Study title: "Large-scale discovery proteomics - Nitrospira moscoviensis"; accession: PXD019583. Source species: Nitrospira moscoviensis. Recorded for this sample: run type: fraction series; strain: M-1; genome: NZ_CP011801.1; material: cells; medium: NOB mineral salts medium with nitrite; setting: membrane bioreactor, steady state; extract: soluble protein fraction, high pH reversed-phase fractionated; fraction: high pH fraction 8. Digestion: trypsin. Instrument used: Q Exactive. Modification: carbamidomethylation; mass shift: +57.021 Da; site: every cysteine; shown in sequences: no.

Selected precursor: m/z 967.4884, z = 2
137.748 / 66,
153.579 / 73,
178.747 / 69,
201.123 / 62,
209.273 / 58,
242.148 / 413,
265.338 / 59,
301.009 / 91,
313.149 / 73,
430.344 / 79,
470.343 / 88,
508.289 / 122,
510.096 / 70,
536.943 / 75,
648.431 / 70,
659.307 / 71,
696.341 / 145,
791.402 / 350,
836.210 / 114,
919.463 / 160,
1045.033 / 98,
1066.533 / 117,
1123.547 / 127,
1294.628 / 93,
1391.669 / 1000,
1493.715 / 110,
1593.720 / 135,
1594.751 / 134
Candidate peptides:
* AGIVTTPGNGFGAPGEGYIR, probability 90%
Mods: none; Elemental formula: C86H132N24O27; Calculated mass: 1932.9694 Da; Intensity explained: 63%; Backbone bonds with an ion: 8 of 19; Taxon: Nitrospira moscoviensis
Explained peaks:
201.123 int(VT)
242.148 b3
508.289 y4
696.341 y14^2+
791.402 y7
919.463 y9
1066.533 y10
1123.547 y11
1294.628 y13
1391.669 y14